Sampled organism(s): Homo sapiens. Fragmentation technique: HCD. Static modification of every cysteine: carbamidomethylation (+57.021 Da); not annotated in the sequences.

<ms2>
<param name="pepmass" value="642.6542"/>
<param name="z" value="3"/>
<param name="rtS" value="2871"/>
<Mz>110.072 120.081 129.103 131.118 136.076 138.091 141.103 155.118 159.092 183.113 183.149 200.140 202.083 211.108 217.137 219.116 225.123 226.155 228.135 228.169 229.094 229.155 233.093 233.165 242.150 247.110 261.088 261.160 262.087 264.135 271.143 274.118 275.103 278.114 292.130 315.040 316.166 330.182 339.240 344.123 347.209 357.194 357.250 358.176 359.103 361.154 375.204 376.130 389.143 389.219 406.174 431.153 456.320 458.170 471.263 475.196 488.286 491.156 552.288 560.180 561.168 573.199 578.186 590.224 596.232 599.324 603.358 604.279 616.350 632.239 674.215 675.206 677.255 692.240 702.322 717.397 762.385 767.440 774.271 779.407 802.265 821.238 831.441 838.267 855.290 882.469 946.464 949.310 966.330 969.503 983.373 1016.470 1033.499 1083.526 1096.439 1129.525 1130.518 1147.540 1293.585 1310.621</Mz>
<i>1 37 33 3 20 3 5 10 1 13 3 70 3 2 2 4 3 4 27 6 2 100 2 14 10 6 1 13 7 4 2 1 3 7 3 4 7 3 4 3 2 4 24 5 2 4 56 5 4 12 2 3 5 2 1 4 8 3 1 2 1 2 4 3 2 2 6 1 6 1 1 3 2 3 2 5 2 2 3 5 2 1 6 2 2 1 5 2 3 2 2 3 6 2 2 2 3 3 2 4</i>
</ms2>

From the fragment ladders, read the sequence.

Precursor at m/z 642.6542 and 3+, hence neutral mass 1924.941 Da.

y series (read from the C-terminus; start 19.018, water plus a proton):
y2 229.155: +210.137 = a mass that would fit L/I + P
y3 357.250: +128.095 = K
y4 456.320: +99.070 = V
y5 603.358: +147.038 = M(+15.99)
y6 717.397: +114.039 = N
y7 831.441: +114.044 = N
y8 946.464: +115.023 = D
y9 1033.499: +87.035 = S
y10 1147.540: +114.041 = N
y11 1310.621: +163.081 = Y
From the final y ion to the whole peptide (MH+): 615.33 = residues not identified by this step

b ladder as read from the N-terminus, with a proton (1.007) as the base:
b2 228.135: +227.128 = a mass that would fit A + R, or L/I + N, or Q + V
b3 375.204: +147.069 = F
b4 488.286: +113.082 = L/I
b5 616.350: +128.064 = Q
b6 779.407: +163.057 = Y

What the steps support is <gap 227.128>FLQYNSDNNM(ox)VK<gap 210.137>; they leave the rest open. Each L may be isoleucine.

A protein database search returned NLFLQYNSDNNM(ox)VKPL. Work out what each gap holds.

The gap of 227.128 is NL, calculated 227.127.
The gap of 210.137 is PL, calculated 210.137.
Calculated mass 1924.935 Da; observed 1924.941 Da.

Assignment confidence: 99%
Ions assigned:
120.081,imm. F
136.076,imm. Y
200.140,a2
202.083,int. NS
211.108,b2-NH3
219.116,int. M(ox)V-CO
226.155,int. KP
228.135,b2
228.169,int. VK
229.094,int. NN
229.155,y2
233.165,int. LF-CO
242.150,int. LQ
247.110,int. M(ox)V
261.160,int. LF
262.087,int. NM(ox)
264.135,int. QY-CO
278.114,int. YN
292.130,int. QY
339.240,y3-H2O
344.123,int. DNN
347.209,a3
357.194,b3-H2O
357.250,y3
358.176,b3-NH3
361.154,int. NM(ox)V
375.204,b3
376.130,int. NNM(ox)
389.219,int. FLQ
406.174,int. QYN
431.153,int. NSDN
456.320,y4
471.263,b4-NH3
475.196,int. NNM(ox)V
488.286,b4
491.156,int. DNNM(ox)
599.324,b5-NH3
603.358,y5
616.350,b5
717.397,y6
762.385,b6-NH3
767.440,y7-CH4SO
779.407,b6
831.441,y7
882.469,y8-CH4SO
946.464,y8
969.503,y9-CH4SO
1016.470,y9-NH3
1033.499,y9
1129.525,y10-H2O
1130.518,y10-NH3
1147.540,y10
1293.585,y11-NH3
1310.621,y11